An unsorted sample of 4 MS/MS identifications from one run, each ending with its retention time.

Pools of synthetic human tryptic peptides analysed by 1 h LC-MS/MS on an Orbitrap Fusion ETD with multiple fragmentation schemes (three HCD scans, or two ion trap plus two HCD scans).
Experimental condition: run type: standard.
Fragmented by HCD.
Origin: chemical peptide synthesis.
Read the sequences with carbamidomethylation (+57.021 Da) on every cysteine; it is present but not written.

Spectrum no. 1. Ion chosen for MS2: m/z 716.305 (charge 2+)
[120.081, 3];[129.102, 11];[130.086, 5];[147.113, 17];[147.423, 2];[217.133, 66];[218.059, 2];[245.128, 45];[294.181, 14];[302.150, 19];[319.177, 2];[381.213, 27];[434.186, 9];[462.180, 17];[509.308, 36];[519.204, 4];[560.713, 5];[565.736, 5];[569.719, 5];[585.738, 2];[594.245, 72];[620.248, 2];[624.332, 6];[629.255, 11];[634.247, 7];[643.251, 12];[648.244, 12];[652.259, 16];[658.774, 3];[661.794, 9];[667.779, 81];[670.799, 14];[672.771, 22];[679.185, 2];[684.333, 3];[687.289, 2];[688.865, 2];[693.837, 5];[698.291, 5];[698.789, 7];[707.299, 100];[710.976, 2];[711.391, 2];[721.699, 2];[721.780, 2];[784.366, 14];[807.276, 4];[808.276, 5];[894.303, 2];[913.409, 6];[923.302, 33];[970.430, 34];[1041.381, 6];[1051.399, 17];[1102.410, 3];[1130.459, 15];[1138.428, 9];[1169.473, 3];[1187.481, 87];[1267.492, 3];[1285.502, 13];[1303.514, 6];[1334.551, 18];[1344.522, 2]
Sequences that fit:
1. PFGCGECDKSFK 0.99
Interpreted peaks: 147.11 y1, 294.18 y2, 381.21 y3, 509.31 y4, 624.33 y5, 784.37 y6, 913.41 y7, 970.43 y8, 1130.46 y9, 565.74 y9 2+, 1187.48 y10, 594.25 y10 2+, 1334.55 y11, 667.78 y11 2+, 245.13 b2, 302.15 b3, 462.18 b4, 519.20 b5, 648.24 b6, 808.28 b7, 923.30 b8, 1051.40 b9, 1138.43 b10, 569.72 b10 2+, 1285.50 b11, 643.25 b11 2+, 129.10 y1-H2O, 130.09 y1-NH3, 1169.47 y10-H2O, 658.77 y11-H2O 2+, 560.71 b10-H2O 2+, 1267.49 b11-H2O, 634.25 b11-H2O 2+, 217.13 a2, 434.19 a4, 620.25 a6, 707.30 precursor-H2O 2+, 218.06 internal GC, 120.08 imm(F)
Eluted at 22.0 min

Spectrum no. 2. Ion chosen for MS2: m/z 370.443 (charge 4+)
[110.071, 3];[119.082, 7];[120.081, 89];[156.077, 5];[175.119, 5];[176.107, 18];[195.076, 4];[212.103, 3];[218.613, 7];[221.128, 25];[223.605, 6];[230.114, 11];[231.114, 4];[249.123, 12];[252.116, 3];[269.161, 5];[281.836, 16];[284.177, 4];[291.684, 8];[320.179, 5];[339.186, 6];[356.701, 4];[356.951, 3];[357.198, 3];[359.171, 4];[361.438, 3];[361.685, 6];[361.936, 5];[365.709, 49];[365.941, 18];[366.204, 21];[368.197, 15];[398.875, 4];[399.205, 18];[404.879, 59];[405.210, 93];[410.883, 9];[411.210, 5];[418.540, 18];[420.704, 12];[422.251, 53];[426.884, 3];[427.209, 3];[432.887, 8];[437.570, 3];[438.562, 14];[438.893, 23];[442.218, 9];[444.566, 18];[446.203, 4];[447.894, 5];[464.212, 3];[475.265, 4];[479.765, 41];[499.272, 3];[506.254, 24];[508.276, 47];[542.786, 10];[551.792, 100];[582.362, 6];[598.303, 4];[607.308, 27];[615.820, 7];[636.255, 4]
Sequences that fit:
1. FTQSGDLYRHVR 0.99
Interpreted peaks: 175.12 y1, 284.18 y4 2+, 365.71 y5 2+, 422.25 y6 2+, 281.84 y6 3+, 479.77 y7 2+, 320.18 y7 3+, 508.28 y8 2+, 339.19 y8 3+, 551.79 y9 2+, 368.20 y9 3+, 615.82 y10 2+, 410.88 y10 3+, 444.57 y11 3+, 249.12 b2, 464.21 b4, 357.20 y5-NH3 2+, 499.27 y8-H2O 2+, 542.79 y9-H2O 2+, 607.31 y10-NH3 2+, 231.11 b2-H2O, 359.17 b3-H2O, 446.20 b4-H2O, 221.13 a2, 365.94 precursor-H2O 4+, 212.10 internal TQ-H2O, 230.11 internal TQ, 110.07 imm(H), 120.08 imm(F)
Eluted at 21.5 min

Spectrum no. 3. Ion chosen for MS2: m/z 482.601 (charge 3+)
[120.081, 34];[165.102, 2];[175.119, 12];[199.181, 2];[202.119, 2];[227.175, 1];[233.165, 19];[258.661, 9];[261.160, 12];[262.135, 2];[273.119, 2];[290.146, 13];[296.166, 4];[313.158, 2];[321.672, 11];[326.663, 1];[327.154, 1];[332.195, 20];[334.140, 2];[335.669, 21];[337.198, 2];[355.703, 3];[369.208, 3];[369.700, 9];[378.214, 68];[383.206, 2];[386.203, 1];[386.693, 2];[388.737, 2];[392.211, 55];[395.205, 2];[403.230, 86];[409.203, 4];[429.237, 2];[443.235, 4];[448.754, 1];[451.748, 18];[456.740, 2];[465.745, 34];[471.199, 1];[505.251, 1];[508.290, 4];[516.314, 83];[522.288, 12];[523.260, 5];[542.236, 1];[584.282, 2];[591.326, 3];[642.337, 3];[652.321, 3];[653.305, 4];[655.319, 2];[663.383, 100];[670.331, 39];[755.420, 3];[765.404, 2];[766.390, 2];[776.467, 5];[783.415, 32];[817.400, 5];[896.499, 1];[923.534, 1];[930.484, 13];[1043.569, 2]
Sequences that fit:
1. KAHGEFIFLIDR 0.99
Interpreted peaks: 175.12 y1, 290.15 y2, 403.23 y3, 202.12 y3 2+, 516.31 y4, 258.66 y4 2+, 663.38 y5, 332.20 y5 2+, 776.47 y6, 388.74 y6 2+, 923.53 y7, 337.20 b3, 523.26 b5, 262.14 b5 2+, 670.33 b6, 335.67 b6 2+, 783.42 b7, 392.21 b7 2+, 930.48 b8, 465.75 b8 2+, 1043.57 b9, 522.29 b9 2+, 273.12 y2-NH3, 386.20 y3-NH3, 505.25 b5-H2O, 652.32 b6-H2O, 653.31 b6-NH3, 326.66 b6-H2O 2+, 327.15 b6-NH3 2+, 765.40 b7-H2O, 766.39 b7-NH3, 383.21 b7-H2O 2+, 456.74 b8-H2O 2+, 642.34 a6, 755.42 a7, 199.18 internal LI-CO, 227.18 internal LI, 233.17 internal FI-CO, 261.16 internal FI, 334.14 internal GEF, 471.20 internal HGEF, 120.08 imm(F)
Eluted at 40.4 min

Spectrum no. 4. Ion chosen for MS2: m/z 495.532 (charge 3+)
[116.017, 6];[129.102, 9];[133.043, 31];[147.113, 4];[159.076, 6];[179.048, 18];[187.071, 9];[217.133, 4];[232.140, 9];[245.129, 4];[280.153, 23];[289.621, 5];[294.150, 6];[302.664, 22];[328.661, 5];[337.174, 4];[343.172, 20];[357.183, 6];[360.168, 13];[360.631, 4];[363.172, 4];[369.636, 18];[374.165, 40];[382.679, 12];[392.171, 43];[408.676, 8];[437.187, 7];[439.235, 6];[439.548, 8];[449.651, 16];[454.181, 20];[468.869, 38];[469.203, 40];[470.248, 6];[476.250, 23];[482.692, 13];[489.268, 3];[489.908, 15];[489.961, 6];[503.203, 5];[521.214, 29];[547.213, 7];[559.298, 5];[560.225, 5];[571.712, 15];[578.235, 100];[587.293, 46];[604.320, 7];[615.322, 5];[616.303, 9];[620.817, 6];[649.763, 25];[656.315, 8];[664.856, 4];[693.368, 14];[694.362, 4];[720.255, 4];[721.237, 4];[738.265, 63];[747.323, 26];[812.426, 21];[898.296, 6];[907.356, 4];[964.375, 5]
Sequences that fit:
1. GERPFCCGECGR 0.99
Interpreted peaks: 232.14 y2, 392.17 y3, 521.21 y4, 578.24 y5, 289.62 y5 2+, 738.27 y6, 369.64 y6 2+, 898.30 y7, 449.65 y7 2+, 571.71 y9 2+, 649.76 y10 2+, 187.07 b2, 343.17 b3, 587.29 b5, 294.15 b5 2+, 747.32 b6, 374.17 b6 2+, 907.36 b7, 454.18 b7 2+, 964.38 b8, 482.69 b8 2+, 547.21 b9 2+, 503.20 y4-H2O, 560.23 y5-H2O, 720.26 y6-H2O, 721.24 y6-NH3, 360.63 y6-H2O 2+, 159.08 a2, 559.30 a5, 217.13 internal PF-CO, 245.13 internal PF, 133.04 imm(C(cam))
Eluted at 17.4 min